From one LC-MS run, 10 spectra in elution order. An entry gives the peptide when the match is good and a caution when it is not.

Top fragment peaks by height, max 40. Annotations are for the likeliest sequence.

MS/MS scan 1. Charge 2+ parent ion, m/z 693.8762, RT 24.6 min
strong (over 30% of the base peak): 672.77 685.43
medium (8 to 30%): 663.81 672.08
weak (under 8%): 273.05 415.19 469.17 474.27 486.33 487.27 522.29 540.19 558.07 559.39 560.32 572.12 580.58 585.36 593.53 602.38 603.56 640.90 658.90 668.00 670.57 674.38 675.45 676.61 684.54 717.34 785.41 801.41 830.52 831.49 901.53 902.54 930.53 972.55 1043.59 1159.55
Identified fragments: 474.27 [y_3]; 602.38 [y_4]; 717.34 [y_5]; 830.52 [y_6]; 901.53 [y_7]; 972.55 [y_8]; 522.29 [y_9^2]; 558.07 [y_10^2]; 593.53 [y_11^2]; 415.19 [b_5]; 785.41 [b_9]; 603.56 [y_4 iso1]; 831.49 [y_6 iso1]; 902.54 [y_7 iso1]
Call: SNAAAAALDKK(+43.01)QR [moderate, 80%] or SNAAAAALDK(+43.01)KQR [very low, 5%]

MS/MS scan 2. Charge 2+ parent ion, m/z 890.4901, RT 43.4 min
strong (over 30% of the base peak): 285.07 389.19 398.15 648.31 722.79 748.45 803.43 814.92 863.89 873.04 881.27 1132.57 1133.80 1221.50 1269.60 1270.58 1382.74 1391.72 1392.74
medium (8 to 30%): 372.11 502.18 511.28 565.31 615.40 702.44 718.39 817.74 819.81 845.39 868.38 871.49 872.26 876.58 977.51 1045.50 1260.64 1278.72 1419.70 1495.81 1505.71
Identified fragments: 389.19 [y_3]; 502.18 [y_4]; 615.40 [y_5]; 702.44 [y_6]; 803.43 [y_7]; 1045.50 [y_9]; 1132.57 [y_10]; 1269.60 [y_11]; 1382.74 [y_12]; 1495.81 [y_13]; 748.45 [y_13^2]; 285.07 [b_2]; 398.15 [b_3]; 511.28 [b_4]; 648.31 [b_5]; 977.51 [b_8]; 1278.72 [b_11]; 1391.72 [b_12]; 1505.71 [b_13]; 372.11 [y_3-NH3]; 718.39 [b_6-NH3]; 845.39 [b_7-H2O]; 1260.64 [b_11-H2O]; 881.27 [precursor-H2O^2]; 1270.58 [y_11 iso1]; 1392.74 [b_12 iso1]
Call: (+57.02)-VQLLHSQNTSLINQK [moderate, 70%] or something else [very low, 30%]

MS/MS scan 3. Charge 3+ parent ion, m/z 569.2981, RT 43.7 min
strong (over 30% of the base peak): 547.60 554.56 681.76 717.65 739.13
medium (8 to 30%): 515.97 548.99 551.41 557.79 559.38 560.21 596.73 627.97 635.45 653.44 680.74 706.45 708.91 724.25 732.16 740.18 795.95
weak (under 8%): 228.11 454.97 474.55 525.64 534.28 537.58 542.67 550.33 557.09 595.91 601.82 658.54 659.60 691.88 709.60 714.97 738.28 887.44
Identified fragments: 534.28 [y_4]; 635.45 [y_5]; 706.45 [y_6]; 596.73 [y_10^2]; 653.44 [y_11^2]; 717.65 [y_12^2]; 887.44 [b_7]
Call: SK(+57.02)QLEDELATMQKK [very low, 35%] or (+57.02)-SKQLEDELATMQKK [very low, 30%] or something else [very low, 35%]

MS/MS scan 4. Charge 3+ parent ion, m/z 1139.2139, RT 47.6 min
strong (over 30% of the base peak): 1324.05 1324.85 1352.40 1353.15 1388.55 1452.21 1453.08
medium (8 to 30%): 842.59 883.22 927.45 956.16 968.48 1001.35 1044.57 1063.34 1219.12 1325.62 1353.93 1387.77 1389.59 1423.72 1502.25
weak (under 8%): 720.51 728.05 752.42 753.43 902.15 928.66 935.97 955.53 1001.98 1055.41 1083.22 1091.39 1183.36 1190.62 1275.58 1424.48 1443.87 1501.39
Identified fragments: none
Call: no peptide assigned

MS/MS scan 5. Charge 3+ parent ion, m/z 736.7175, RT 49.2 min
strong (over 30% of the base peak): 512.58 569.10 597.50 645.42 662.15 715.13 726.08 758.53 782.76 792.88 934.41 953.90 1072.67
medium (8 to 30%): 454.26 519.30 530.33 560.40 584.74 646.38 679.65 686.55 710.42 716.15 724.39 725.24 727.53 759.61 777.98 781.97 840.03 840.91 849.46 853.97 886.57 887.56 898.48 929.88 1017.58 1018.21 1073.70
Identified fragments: 530.33 [y_4]; 645.42 [y_5]; 758.53 [y_6]; 886.57 [y_7]; 1072.67 [y_9]; 724.39 [b_6]; 512.58 [b_9^2]; 569.10 [b_10^2]; 597.50 [b_11^2]; 662.15 [b_12^2]; 726.08 [b_13^2]; 782.76 [b_14^2]; 840.03 [b_15^2]; 953.90 [b_17^2]; 1017.58 [b_18^2]; 646.38 [y_5 iso1]; 759.61 [y_6 iso1]; 887.56 [y_7 iso1]; 1073.70 [y_9 iso1]
Call: (+57.02)-KKHADSVAELGEQIDNLQR [very low, 30%] or KKH(+57.02)ADSVAELGEQIDNLQR [very low, 10%] or KK(+57.02)HADSVAELGEQIDNLQR [very low, 10%] or K(+57.02)KHADSVAELGEQIDNLQR [very low, 10%] or something else [low, 40%]

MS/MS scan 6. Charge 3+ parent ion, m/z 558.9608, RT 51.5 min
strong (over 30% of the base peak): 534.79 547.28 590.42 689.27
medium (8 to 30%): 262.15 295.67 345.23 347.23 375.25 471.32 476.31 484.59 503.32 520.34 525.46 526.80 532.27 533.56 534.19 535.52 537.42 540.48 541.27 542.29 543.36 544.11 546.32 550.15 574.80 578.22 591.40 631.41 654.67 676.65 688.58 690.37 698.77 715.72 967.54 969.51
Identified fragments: 262.15 [y_2]; 375.25 [y_3]; 503.32 [y_4]; 590.42 [y_5]; 295.67 [y_5^2]; 345.23 [y_6^2]; 631.41 [y_11^2]; 689.27 [y_6 or y_12^2]; 591.40 [y_5 iso1]
Call: (+57.02)-QLDEKDSLVSQLSR [moderate, 65%] or QLD(+57.02)EKDSLVSQLSR [very low, 5%] or something else [very low, 30%]

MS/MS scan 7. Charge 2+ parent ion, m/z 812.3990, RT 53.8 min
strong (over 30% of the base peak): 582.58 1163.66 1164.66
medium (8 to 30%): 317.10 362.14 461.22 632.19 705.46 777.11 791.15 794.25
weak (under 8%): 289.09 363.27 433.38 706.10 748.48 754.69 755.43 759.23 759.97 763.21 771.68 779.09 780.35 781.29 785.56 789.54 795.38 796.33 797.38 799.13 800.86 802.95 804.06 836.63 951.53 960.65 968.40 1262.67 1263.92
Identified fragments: 836.63 [y_6]; 951.53 [y_7]; 1163.66 [y_9]; 582.58 [y_9^2]; 1262.67 [y_10]; 632.19 [y_10^2]; 705.46 [y_11^2]; 362.14 [b_3]; 461.22 [b_4]; 433.38 [a_4]; 363.27 [b_3 iso1]; 1164.66 [y_9 iso1]
Call: DVFVPDDK(+57.02)EEFVK [very low, 30%] or DVFVPDDKE(+57.02)EFVK [very low, 20%] or DVFVPDDKEE(+57.02)FVK [very low, 15%] or DVFVPDD(+57.02)KEEFVK [very low, 5%] or something else [very low, 30%]

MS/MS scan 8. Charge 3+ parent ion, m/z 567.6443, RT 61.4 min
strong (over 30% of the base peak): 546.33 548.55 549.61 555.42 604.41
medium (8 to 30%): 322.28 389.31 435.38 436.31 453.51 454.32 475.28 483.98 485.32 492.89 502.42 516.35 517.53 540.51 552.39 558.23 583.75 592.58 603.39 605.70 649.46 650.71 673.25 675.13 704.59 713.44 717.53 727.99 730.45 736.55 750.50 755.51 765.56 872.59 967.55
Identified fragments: 389.31 [y_3]; 517.53 [y_4]; 604.41 [y_5]; 717.53 [y_6]; 673.25 [y_11^2]; 730.45 [y_12^2]; 492.89 [b_8^2]; 713.44 [b_12^2]; 483.98 [b_8-H2O^2]; 540.51 [b_9-H2O^2]; 704.59 [b_12-H2O^2]
Call: QLDEK(+57.02)EALISQLTR [very low, 25%] or QLDEKE(+57.02)ALISQLTR [very low, 20%] or QLDE(+57.02)KEALISQLTR [very low, 15%] or QLD(+57.02)EKEALISQLTR [very low, 5%] or something else [very low, 35%]

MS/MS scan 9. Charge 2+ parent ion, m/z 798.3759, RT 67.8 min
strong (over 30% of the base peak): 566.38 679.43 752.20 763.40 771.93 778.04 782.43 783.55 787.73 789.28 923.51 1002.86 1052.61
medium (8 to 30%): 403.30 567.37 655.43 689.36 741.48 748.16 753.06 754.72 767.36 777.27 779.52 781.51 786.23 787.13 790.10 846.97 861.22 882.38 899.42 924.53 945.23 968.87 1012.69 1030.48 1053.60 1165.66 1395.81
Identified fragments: none
Call: none found

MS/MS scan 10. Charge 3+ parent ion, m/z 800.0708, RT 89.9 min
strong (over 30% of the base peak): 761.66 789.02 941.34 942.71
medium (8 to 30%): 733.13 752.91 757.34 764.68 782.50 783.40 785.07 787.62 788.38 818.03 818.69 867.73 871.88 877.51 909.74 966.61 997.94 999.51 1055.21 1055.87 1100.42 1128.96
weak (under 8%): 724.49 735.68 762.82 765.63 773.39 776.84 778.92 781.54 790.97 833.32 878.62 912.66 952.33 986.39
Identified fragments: 733.13 [y_13^2]; 761.66 [y_14^2]; 818.03 [y_15^2]; 867.73 [y_16^2]; 941.34 [y_17^2]; 997.94 [y_18^2]; 1055.21 [y_19^2]; 1128.96 [y_20^2]; 877.51 [b_8]; 878.62 [b_8 iso1]
Call: AAFDIFVLGAED(+57.02)GC(+57.02)ISTKELGK [very low, 10%] or AAFDIFVLGAEDGC(+57.02)ISTK(+57.02)ELGK [very low, 10%] or AAFDIFVLGAE(+57.02)DGC(+57.02)ISTKELGK [very low, 10%] or AAFDIFVLGAEDGC(+57.02)ISTKE(+57.02)LGK [very low, 5%] or something else [moderate, 65%]

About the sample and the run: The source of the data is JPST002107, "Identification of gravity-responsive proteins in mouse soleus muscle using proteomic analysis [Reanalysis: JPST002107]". Species: Mus musculus. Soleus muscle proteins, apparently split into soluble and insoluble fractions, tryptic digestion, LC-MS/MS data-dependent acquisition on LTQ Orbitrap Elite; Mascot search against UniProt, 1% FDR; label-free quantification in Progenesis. Sample details: strain: C57BL/6J; material: soleus muscle; treatment: hindlimb unloading. Protease: trypsin. Source instrument: LTQ Orbitrap Elite. Expect fragment mass errors of up to 0.5 m/z.